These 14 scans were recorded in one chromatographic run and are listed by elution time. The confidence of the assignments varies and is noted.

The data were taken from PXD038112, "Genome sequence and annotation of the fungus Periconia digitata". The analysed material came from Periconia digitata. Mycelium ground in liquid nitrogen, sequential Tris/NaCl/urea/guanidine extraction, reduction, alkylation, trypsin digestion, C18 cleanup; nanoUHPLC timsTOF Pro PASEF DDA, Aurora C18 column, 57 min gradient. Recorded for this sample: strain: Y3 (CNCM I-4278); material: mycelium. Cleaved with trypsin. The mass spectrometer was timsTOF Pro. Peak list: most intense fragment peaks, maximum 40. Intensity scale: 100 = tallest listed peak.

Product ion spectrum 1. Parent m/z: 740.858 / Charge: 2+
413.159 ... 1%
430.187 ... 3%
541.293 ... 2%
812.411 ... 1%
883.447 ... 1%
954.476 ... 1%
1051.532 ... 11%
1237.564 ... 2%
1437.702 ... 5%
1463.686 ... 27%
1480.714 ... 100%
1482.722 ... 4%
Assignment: [Carbamyl]-KEEPAAEAAPAEPK - 35%; alternatively anything else - 65%
Neutral mass: 1479.701 Da
Matched peaks:
| m/z | ion |
|---|---|
| 413.159 | b3-NH3 |
| 430.187 | b3 |
| 541.293 | y5 |
| 812.411 | y8 |
| 883.447 | y9 |
| 954.476 | y10 |
| 1051.532 | y11 |
| 1237.564 | b12 |
| 1480.714 | prec |

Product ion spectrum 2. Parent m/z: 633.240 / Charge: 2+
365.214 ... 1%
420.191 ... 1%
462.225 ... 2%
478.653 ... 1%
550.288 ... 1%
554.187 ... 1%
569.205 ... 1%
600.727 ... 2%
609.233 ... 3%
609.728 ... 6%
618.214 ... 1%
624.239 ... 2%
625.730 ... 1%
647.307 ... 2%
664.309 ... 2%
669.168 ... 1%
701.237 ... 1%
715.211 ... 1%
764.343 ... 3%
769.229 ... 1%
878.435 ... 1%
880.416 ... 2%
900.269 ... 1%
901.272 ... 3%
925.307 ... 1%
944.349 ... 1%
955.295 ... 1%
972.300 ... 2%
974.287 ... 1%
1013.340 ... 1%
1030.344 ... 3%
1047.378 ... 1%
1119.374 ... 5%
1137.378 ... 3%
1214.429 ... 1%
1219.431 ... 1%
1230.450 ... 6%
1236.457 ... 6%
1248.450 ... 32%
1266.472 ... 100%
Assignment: FANSENANAFK + an iron(III) ion in place of three protons (+52.911 Da) (site open) - 40%; alternatively anything else - 60%
Neutral mass: 1264.465 Da
Matched peaks:
| m/z | ion |
|---|---|
| 365.214 | y3 |
| 420.191 | b4 |
| 550.288 | y5 |
| 624.239 | prec-H2O²⁺ |
| 647.307 | y6-NH3 |
| 901.272 | b8 |
| 972.300 | b9 |
| 1030.344 | y9-NH3 |
| 1047.378 | y9 |
| 1119.374 | b10 |

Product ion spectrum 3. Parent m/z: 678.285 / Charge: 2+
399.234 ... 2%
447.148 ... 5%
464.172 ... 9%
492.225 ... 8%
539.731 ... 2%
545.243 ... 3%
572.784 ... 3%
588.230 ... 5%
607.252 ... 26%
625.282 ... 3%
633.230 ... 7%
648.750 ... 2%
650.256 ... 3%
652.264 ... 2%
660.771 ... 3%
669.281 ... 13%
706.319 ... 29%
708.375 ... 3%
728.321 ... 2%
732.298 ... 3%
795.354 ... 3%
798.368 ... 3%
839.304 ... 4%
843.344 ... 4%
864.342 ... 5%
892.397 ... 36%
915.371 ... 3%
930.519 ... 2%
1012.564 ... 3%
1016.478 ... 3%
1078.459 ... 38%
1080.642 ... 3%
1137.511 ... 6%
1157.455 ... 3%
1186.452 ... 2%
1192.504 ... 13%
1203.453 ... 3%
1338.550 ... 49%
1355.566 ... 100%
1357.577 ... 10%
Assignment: YNGEWVDSEEK - 99%
Species: Periconia digitata | Neutral mass: 1354.555 Da
Matched peaks:
| m/z | ion |
|---|---|
| 447.148 | b4-NH3 |
| 464.172 | b4 |
| 492.225 | y4 |
| 539.731 | y9²⁺ |
| 607.252 | y5 |
| 633.230 | b5-NH3 |
| 650.256 | b5 |
| 669.281 | prec-H2O²⁺ |
| 706.319 | y6 |
| 732.298 | b6-NH3 |
| 864.342 | b7 |
| 892.397 | y7 |
| 1078.459 | y9 |
| 1192.504 | y10 |
| 1355.566 | prec |

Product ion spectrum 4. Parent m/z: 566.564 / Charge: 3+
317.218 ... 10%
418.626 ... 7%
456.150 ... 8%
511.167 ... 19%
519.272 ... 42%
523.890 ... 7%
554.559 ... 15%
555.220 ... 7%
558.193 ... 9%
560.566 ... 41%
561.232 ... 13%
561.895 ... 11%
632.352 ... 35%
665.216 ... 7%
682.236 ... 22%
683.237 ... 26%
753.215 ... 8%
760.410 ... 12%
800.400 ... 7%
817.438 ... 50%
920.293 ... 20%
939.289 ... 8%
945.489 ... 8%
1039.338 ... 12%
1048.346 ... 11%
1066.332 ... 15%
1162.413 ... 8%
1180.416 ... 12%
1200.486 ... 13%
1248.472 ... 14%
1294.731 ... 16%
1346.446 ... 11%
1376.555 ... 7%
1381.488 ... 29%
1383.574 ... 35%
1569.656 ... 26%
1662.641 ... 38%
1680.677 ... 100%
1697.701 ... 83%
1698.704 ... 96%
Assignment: EGQGQEAQGQLSDLGK plus an iron(III) ion in place of three protons (+52.911 Da), site not determined - 40%; alternatively anything else - 60%
Neutral mass: 1696.670 Da
Matched peaks:
| m/z | ion |
|---|---|
| 317.218 | y3 |
| 519.272 | y5 |
| 560.566 | prec-H2O³⁺ |
| 632.352 | y6 |
| 753.215 | b7 |
| 760.410 | y7 |
| 800.400 | y8-NH3 |
| 817.438 | y8 |
| 945.489 | y9 |
| 1048.346 | b10-H2O |
| 1066.332 | b10 |
| 1162.413 | b11-NH3 |
| 1381.488 | b13 |
| 1383.574 | y13 |

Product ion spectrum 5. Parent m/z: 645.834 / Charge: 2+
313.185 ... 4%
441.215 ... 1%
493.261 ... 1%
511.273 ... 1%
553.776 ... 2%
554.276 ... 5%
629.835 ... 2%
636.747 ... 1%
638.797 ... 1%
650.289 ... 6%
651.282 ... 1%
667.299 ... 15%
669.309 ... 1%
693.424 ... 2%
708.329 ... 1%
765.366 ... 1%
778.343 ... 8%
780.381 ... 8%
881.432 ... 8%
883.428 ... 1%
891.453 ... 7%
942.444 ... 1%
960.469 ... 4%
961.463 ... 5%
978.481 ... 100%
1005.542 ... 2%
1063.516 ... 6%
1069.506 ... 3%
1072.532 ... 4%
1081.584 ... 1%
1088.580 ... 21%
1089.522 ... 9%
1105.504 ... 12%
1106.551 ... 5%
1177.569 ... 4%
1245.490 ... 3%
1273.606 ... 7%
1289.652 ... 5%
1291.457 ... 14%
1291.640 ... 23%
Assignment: LAQPTLNGDAYK - 99%
Species: Periconia digitata | Neutral mass: 1289.653 Da
Matched peaks:
| m/z | ion |
|---|---|
| 313.185 | b3 |
| 441.215 | y8²⁺ |
| 553.776 | y10²⁺ |
| 667.299 | y6 |
| 780.381 | y7 |
| 881.432 | y8 |
| 960.469 | y9-H2O |
| 961.463 | y9-NH3 |
| 978.481 | y9 |
| 1089.522 | y10-NH3 |
| 1106.551 | y10 |
| 1177.569 | y11 |

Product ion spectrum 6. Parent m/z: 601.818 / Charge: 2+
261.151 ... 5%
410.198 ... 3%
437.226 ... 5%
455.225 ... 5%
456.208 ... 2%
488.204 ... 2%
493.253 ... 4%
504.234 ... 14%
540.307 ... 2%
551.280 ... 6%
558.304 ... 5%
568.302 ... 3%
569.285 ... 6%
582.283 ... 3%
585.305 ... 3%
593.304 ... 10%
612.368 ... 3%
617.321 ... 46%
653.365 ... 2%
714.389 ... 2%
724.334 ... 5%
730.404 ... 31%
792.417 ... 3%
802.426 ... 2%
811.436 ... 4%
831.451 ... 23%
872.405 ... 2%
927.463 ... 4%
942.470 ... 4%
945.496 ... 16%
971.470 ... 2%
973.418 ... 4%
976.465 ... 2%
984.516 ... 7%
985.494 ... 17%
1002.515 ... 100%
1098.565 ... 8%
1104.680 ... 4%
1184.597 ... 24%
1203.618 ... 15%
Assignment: SLGNTLLQDNK - 99%
Species: Periconia digitata | Neutral mass: 1201.621 Da
Matched peaks:
| m/z | ion |
|---|---|
| 261.151 | y2 |
| 455.225 | b5-H2O |
| 456.208 | b5-NH3 |
| 493.253 | y9-NH3²⁺ |
| 504.234 | y4 |
| 558.304 | y10²⁺ |
| 568.302 | b6-H2O |
| 569.285 | b6-NH3 |
| 593.304 | prec-NH3²⁺ |
| 617.321 | y5 |
| 730.404 | y6 |
| 831.451 | y7 |
| 945.496 | y8 |
| 984.516 | y9-H2O |
| 985.494 | y9-NH3 |
| 1002.515 | y9 |
| 1098.565 | y10-NH3 |

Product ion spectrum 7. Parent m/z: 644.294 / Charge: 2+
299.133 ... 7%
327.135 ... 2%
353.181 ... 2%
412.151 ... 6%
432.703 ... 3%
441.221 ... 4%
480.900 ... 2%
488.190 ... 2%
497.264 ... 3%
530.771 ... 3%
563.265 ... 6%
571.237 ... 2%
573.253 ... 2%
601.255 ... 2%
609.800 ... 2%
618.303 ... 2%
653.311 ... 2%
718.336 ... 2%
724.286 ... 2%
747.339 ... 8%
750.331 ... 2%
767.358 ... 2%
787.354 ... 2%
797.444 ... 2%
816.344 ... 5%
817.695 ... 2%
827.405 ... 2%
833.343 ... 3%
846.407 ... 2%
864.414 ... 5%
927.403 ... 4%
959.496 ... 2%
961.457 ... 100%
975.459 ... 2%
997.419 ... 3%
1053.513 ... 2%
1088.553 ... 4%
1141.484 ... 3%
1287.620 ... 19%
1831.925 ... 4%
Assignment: YYPPNFTEEK - 99%
Species: Periconia digitata | Neutral mass: 1286.573 Da
Matched peaks:
| m/z | ion |
|---|---|
| 327.135 | b2 |
| 432.703 | y7²⁺ |
| 653.311 | y5 |
| 750.331 | y6-NH3 |
| 767.358 | y6 |
| 846.407 | y7-H2O |
| 864.414 | y7 |
| 961.457 | y8 |
| 1141.484 | b9 |

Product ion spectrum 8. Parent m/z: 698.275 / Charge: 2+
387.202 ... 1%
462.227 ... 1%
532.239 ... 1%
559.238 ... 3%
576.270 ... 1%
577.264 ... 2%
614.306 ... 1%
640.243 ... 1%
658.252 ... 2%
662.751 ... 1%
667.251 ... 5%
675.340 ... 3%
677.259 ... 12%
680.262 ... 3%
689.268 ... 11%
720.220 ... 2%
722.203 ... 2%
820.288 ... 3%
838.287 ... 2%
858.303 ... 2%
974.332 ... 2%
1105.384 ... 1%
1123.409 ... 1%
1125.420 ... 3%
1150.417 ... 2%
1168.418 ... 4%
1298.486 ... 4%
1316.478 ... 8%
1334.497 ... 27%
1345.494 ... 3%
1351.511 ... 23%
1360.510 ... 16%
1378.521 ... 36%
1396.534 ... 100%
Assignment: EVFYEVNGETR plus an iron(III) ion in place of three protons (+52.911 Da), site not determined - 30%; alternatively anything else - 70%
Neutral mass: 1394.535 Da
Matched peaks:
| m/z | ion |
|---|---|
| 387.202 | y3-H2O |
| 462.227 | y4 |
| 559.238 | y5-NH3 |
| 576.270 | y5 |
| 675.340 | y6 |
| 689.268 | prec-H2O²⁺ |
| 820.288 | b6 |

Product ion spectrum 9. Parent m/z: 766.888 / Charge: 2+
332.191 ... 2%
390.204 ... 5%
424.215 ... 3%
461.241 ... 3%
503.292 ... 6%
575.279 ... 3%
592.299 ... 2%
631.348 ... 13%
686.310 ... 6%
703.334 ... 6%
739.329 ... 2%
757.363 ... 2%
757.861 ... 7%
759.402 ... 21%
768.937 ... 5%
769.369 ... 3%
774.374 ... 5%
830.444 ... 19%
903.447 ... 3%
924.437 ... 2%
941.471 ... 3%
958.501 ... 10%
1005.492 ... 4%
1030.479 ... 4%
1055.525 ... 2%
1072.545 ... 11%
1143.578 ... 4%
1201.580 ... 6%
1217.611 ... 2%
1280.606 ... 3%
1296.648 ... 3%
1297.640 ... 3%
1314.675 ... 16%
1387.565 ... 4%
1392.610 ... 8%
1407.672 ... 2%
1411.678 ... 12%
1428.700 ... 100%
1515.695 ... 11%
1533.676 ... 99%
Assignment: AFLENQAQQLQSR - 99%
Species: Periconia digitata | Neutral mass: 1531.761 Da
Matched peaks:
| m/z | ion |
|---|---|
| 332.191 | b3 |
| 390.204 | y3 |
| 461.241 | b4 |
| 503.292 | y4 |
| 575.279 | b5 |
| 592.299 | y10-H2O²⁺ |
| 631.348 | y5 |
| 686.310 | b6-NH3 |
| 703.334 | b6 |
| 757.363 | b7-NH3 |
| 759.402 | y6 |
| 774.374 | b7 |
| 830.444 | y7 |
| 941.471 | y8-NH3 |
| 958.501 | y8 |
| 1030.479 | b9 |
| 1055.525 | y9-NH3 |
| 1072.545 | y9 |
| 1143.578 | b10 |
| 1201.580 | y10 |
| 1296.648 | y11-H2O |
| 1297.640 | y11-NH3 |
| 1314.675 | y11 |

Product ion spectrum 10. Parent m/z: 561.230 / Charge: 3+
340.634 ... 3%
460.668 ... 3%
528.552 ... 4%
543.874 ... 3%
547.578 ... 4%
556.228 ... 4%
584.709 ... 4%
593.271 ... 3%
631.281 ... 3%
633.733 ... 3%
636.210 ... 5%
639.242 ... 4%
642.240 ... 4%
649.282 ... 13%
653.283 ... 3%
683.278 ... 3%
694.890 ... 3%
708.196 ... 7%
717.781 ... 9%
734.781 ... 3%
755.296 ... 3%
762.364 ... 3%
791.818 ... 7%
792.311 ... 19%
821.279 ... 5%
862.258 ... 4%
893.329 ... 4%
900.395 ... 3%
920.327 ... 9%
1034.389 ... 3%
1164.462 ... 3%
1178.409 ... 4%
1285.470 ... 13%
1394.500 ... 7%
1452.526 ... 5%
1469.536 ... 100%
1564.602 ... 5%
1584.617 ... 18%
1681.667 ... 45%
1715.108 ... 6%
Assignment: VLGEPQDQLEDETR, carrying an iron(III) ion in place of three protons (+52.911 Da) at an undetermined site - 40%; alternatively anything else - 60%
Neutral mass: 1680.668 Da
Matched peaks:
| m/z | ion |
|---|---|
| 584.709 | y9-H2O²⁺ |
| 633.733 | y10-NH3²⁺ |
| 642.240 | y10²⁺ |
| 649.282 | y5 |
| 762.364 | y6 |
| 791.818 | y13²⁺ |
| 920.327 | b8 |
| 1394.500 | y11-H2O |
| 1452.526 | y12-NH3 |
| 1469.536 | y12 |
| 1564.602 | y13-H2O |

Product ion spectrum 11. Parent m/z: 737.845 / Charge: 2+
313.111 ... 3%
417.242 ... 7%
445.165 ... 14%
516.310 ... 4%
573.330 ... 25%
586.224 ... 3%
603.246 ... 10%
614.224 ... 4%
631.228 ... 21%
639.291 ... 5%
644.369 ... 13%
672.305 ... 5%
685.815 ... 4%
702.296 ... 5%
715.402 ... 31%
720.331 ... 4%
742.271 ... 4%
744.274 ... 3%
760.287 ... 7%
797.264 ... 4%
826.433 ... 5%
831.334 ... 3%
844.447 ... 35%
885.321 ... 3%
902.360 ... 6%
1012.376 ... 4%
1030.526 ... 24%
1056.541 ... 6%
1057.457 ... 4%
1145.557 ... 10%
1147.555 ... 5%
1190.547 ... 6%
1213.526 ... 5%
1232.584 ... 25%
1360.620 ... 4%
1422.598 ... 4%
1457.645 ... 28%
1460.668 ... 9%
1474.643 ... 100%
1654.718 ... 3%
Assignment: NQSDWEAAGVLER - 99%
Species: Periconia digitata | Neutral mass: 1473.675 Da
Matched peaks:
| m/z | ion |
|---|---|
| 313.111 | b3-NH3 |
| 417.242 | y3 |
| 445.165 | b4 |
| 516.310 | y4 |
| 573.330 | y5 |
| 614.224 | b5-NH3 |
| 644.369 | y6 |
| 672.305 | y12-NH3²⁺ |
| 715.402 | y7 |
| 742.271 | b6-H2O |
| 760.287 | b6 |
| 826.433 | y8-H2O |
| 844.447 | y8 |
| 885.321 | b8-NH3 |
| 902.360 | b8 |
| 1030.526 | y9 |
| 1145.557 | y10 |
| 1232.584 | y11 |

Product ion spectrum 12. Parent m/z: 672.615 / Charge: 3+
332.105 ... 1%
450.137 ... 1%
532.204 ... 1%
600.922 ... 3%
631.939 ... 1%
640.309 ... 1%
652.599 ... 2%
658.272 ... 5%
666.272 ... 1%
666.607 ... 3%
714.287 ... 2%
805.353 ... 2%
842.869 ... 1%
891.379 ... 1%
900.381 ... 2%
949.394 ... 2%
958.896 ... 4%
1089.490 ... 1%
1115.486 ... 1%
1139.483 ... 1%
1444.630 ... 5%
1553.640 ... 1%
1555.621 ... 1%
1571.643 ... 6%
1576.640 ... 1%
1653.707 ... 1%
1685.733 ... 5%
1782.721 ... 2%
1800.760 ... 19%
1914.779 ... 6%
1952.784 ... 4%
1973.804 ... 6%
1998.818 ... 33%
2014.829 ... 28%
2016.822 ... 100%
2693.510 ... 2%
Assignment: TDDLQNASLSLFDQMHK plus an iron(III) ion in place of three protons (+52.911 Da), site not determined - 40%; alternatively anything else - 60%
Neutral mass: 2014.823 Da
Matched peaks:
| m/z | ion |
|---|---|
| 332.105 | b3 |
| 666.607 | prec-H2O³⁺ |
| 842.869 | y14²⁺ |
| 891.379 | y15-H2O²⁺ |
| 900.381 | y15²⁺ |
| 1553.640 | y13-H2O |
| 1571.643 | y13 |
| 1782.721 | y15-NH3 |
| 1914.779 | y16 |

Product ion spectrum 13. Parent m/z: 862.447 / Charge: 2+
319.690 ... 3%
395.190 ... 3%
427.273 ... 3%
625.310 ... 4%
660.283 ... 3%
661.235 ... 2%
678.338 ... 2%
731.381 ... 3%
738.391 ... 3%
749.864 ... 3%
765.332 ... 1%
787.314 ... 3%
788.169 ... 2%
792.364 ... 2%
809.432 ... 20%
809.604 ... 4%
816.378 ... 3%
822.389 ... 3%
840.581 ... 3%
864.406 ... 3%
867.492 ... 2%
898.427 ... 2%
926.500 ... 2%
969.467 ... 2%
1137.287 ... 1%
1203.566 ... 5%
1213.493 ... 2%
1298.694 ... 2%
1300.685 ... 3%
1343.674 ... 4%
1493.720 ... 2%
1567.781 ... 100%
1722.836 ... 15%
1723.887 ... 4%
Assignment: GVPGDYNLVALDYISK - 90%
Species: Periconia digitata | Neutral mass: 1722.879 Da
Matched peaks:
| m/z | ion |
|---|---|
| 625.310 | y5 |
| 738.391 | y6 |
| 809.432 | y7 |
| 816.378 | b8 |
| 898.427 | b9-NH3 |
| 969.467 | b10-NH3 |
| 1298.694 | y11 |
| 1567.781 | y14 |

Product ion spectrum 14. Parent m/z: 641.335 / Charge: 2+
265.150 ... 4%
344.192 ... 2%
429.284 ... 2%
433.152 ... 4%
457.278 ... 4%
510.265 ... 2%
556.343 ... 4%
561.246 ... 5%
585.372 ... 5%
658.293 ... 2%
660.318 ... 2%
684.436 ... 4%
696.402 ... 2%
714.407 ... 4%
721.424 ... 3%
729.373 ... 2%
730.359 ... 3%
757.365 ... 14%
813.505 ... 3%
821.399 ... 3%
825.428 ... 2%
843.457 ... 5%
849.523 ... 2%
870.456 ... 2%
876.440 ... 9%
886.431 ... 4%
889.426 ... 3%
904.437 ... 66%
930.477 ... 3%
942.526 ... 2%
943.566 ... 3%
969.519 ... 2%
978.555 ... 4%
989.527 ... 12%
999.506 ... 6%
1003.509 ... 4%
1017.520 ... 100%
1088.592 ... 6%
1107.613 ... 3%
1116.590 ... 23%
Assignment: SSEEKPVFLVF - 99%
Species: Periconia digitata | Neutral mass: 1280.655 Da
Matched peaks:
| m/z | ion |
|---|---|
| 265.150 | y2 |
| 344.192 | internal-PVF |
| 433.152 | b4 |
| 457.278 | internal-PVFL |
| 556.343 | internal-PVFLV |
| 561.246 | b5 |
| 658.293 | b6 |
| 721.424 | y6 |
| 729.373 | a7 |
| 757.365 | b7 |
| 849.523 | y7 |
| 876.440 | a8 |
| 886.431 | b8-H2O |
| 904.437 | b8 |
| 978.555 | y8 |
| 989.527 | a9 |
| 999.506 | b9-H2O |
| 1017.520 | b9 |
| 1088.592 | a10 |
| 1107.613 | y9 |
| 1116.590 | b10 |